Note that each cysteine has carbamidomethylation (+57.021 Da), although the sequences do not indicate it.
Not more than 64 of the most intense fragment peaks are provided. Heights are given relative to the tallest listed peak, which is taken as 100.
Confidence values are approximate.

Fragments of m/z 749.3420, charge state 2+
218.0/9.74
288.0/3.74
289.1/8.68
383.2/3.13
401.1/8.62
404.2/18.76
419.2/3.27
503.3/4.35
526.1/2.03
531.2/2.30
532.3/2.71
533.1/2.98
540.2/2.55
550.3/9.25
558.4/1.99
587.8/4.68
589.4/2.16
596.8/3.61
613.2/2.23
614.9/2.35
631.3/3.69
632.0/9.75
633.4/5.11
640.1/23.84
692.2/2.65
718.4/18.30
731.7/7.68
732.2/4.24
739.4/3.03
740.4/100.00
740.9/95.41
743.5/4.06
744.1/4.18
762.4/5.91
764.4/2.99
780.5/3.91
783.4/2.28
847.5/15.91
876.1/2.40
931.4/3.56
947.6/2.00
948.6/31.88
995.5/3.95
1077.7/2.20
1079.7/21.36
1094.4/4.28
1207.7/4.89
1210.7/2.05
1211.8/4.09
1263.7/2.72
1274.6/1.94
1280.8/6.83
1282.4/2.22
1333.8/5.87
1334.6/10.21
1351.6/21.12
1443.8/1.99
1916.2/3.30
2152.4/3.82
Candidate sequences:
- SMSLMTENTVDAAK: almost certain, 99%
Modifications: none
Molecular formula: C60H104N16O24S2
Mass error: -10.4 ppm
Share of listed intensity explained: 66%
Backbone bonds with an ion: 11 of 13
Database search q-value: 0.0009
Taxon: Desulfonema magnum
Measured neutral mass: 1496.669 Da
Ion assignments:
740.4  precursor-H2O++
948.6  y9
640.1  y12++
1079.7  y10
1351.6  b13
404.2  y4
718.4  y7
847.5  y8
1334.6  b13-NH3
218.0  y2
550.3  b5
289.1  y3
401.1  b4-H2O
1280.8  b12
762.4  b7-H2O
1333.8  b13-H2O
633.4  b6-H2O
587.8  y11-H2O++
503.3  y5
1094.4  b10
995.5  b9
780.5  b7
288.0  b3-H2O
596.8  y11++
931.4  y9-NH3
419.2  b4
1263.7  b12-NH3
532.3  b5-H2O
540.2  y10++

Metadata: Sample source (organism): Desulfonema magnum str. Montpellier. The study asks how the sulfate-reducing Desulfobacteraceae family achieves its broad substrate range, using proteogenomics of six representative species grown on many substrates. This dataset holds shotgun proteomes of Desulfonema magnum cells grown with different single organic substrates (aliphatic acids and aromatic compounds), one run per substrate here. Protein digestion was performed with trypsin. Recorded on Bruker Daltonics amaZon series. Fragment masses are of low resolution, good to about 0.5 m/z.